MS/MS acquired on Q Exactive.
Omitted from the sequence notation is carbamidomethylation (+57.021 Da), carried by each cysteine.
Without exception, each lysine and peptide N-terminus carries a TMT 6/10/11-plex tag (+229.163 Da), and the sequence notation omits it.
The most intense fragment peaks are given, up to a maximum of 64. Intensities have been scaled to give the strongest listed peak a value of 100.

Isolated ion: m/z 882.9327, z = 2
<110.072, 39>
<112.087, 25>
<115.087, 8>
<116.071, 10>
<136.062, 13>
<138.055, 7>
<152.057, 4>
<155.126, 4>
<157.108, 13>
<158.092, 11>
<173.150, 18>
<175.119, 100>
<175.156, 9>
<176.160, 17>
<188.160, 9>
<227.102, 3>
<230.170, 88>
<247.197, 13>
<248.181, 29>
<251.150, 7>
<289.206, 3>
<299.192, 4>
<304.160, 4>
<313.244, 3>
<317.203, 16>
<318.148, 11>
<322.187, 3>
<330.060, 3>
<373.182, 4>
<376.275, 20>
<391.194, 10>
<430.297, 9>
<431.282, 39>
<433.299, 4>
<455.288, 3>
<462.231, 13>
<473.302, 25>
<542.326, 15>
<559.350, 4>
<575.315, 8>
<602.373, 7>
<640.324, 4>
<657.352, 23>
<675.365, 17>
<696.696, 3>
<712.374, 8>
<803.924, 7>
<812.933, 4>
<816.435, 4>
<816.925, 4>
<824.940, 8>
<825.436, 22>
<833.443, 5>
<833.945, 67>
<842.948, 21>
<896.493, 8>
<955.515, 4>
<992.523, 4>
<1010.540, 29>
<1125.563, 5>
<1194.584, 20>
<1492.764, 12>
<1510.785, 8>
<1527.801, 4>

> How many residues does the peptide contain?
13 residues in total.

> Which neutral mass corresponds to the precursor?
1763.851 Da, which is the difference m/z − 1.00728 multiplied by 2.

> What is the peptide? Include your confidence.
SRS[Phospho]DNALHLASER
Certainty: confident, 98%
Not ruled out: none in contention

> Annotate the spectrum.
110.072 imm H; 112.087 imm R-NH3; 157.108 y1-H2O; 158.092 y1-NH3; 175.119 y1; 230.170 whole tag; 251.150 LH internal; 289.206 a1; 304.160 y2; 317.203 b1; 322.187 ALH internal; 373.182 y3-H2O; 391.194 y3; 455.288 b2-H2O; 462.231 y4; 473.302 b2; 542.326 b3-H3PO4; 575.315 y5; 657.352 b4-H3PO4; 712.374 y6; 833.945 prec-H3PO4++; 896.493 y8; 955.515 b7-H3PO4; 992.523 y9-H2O; 1010.540 y9; 1125.563 y10; 1194.584 y11-H3PO4; 1492.764 b12-H3PO4